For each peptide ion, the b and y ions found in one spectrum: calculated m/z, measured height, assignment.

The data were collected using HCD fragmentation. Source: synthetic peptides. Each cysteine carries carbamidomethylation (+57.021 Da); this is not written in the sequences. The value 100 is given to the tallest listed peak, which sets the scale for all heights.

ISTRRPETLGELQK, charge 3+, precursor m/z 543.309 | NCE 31
147.1128	21% <y1>
201.1234	1% <b2>
275.1714	3% <y2>
307.6903	3% <b5 2+>
388.2554	4% <y3>
420.7379	4% <b7 2+>
471.2618	1% <b8 2+>
527.8038	2% <b9 2+>
556.3146	7% <b10 2+>
574.3195	2% <y5>
620.8359	100% <b11 2+>
663.8781	10% <y11 2+>
677.3779	59% <b12 2+>
741.4072	62% <b13 2+>
788.4512	1% <y7>

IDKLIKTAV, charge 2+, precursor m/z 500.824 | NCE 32
118.0863	31% <y1>
189.1234	38% <y2>
229.1183	38% <b2>
290.1711	17% <y3>
357.2133	49% <b3>
386.7682	99% <y7 2+>
406.7657	10% <b7 2+>
418.2660	100% <y4>
442.2842	25% <b8 2+>
444.2816	83% <y8 2+>
470.2973	95% <b4>
531.3501	94% <y5>
583.3813	35% <b5>
644.4341	72% <y6>
711.4763	8% <b6>
772.5291	42% <y7>
812.5240	9% <b7>
883.5612	6% <b8>
887.5560	37% <y8>

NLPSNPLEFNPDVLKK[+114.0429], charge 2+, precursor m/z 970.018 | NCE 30
228.1343	36% <b2>
261.1557	35% <y1>
325.1870	18% <b3>
389.2507	62% <y2>
502.3347	35% <y3>
601.4032	11% <y4>
707.3904	18% <y11 2+>
764.4119	13% <y12 2+>
813.4828	90% <y6>
856.4543	100% <y14 2+>
865.4414	10% <b8>
912.9963	14% <y15 2+>
927.5258	31% <y7>
1074.5942	38% <y8>
1203.6368	27% <y9>
1413.7737	57% <y11>
1711.9014	20% <y14>

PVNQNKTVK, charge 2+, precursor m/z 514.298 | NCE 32
147.1128	28% <y1>
197.1284	32% <b2>
246.1812	8% <y2>
311.1714	10% <b3>
347.2289	10% <y3>
391.7114	4% <b7 2+>
416.2378	17% <y7 2+>
439.2299	4% <b4>
441.2456	4% <b8 2+>
465.7720	14% <y8 2+>
475.3239	4% <y4>
553.2729	4% <b5>
589.3668	16% <y5>
681.3679	4% <b6>
717.4254	13% <y6>
782.4155	8% <b7>
831.4683	100% <y7>
881.4839	8% <b8>
930.5367	30% <y8>

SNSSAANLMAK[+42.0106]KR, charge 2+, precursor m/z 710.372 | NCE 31
202.0822	52% <b2>
522.8028	13% <y9 2+>
544.3566	42% <y4>
566.3188	12% <y10 2+>
609.8348	51% <y11 2+>
675.3970	78% <y5>
788.4811	47% <y6>
902.5240	100% <y7>
973.5612	86% <y8>
1044.5983	52% <y9>
1131.6302	44% <y10>
1218.6624	41% <y11>

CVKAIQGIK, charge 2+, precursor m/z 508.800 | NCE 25
147.1128	46% <y1>
260.1064	42% <b2>
260.1969	6% <y2>
317.2183	17% <y3>
350.6942	2% <b6 2+>
379.2049	12% <b7 2+>
379.2502	16% <y7 2+>
388.2013	4% <b3>
428.7844	8% <y8 2+>
435.7469	3% <b8 2+>
445.2769	10% <y4>
459.2384	9% <b4>
558.3610	15% <y5>
572.3225	8% <b5>
629.3981	52% <y6>
700.3810	6% <b6>
757.4025	25% <b7>
757.4930	100% <y7>
856.5615	4% <y8>
870.4866	28% <b8>

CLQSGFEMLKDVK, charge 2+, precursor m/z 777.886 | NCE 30
147.1128	40% <y1>
246.1812	55% <y2>
274.1220	86% <b2>
361.2082	23% <y3>
402.1806	49% <b3>
489.3031	27% <y4>
602.3872	21% <y5>
641.3290	10% <y11 2+>
733.4277	18% <y6>
822.3451	9% <b7>
862.4703	23% <y7>
1009.5387	19% <y8>
1066.5602	67% <y9>
1153.5922	100% <y10>
1281.6508	50% <y11>
1309.5916	36% <b11>